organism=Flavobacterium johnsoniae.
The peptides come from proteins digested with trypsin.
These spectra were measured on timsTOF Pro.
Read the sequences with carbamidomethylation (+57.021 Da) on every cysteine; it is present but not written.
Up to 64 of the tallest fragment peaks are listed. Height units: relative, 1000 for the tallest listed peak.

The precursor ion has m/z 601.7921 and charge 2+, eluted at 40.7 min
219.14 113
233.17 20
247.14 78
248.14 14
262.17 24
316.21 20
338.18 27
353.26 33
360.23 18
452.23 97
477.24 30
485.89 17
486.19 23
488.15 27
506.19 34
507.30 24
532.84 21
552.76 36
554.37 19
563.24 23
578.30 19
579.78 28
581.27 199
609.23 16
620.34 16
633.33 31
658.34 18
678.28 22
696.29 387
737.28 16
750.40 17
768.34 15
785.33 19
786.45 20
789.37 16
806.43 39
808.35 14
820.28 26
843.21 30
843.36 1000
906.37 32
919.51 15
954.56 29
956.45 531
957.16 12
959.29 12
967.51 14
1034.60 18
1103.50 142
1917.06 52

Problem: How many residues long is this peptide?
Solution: Number of residues: 9.

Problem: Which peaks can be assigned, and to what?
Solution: 247.14 b2, 338.18 y2, 360.23 b3, 452.23 y3, 506.19 internal FDEN, 507.30 b4, 581.27 y4, 678.28 y5-H2O, 696.29 y5, 843.36 y6, 956.45 y7

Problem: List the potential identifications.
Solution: VFLFDENYR, confident

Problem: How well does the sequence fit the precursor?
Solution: theoretical_mz=601.7957; error=-5.9 ppm.

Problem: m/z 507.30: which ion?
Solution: m/z: 507.30 | Ion: b4 | Description: the first 4 residues (VFLF), charge 1+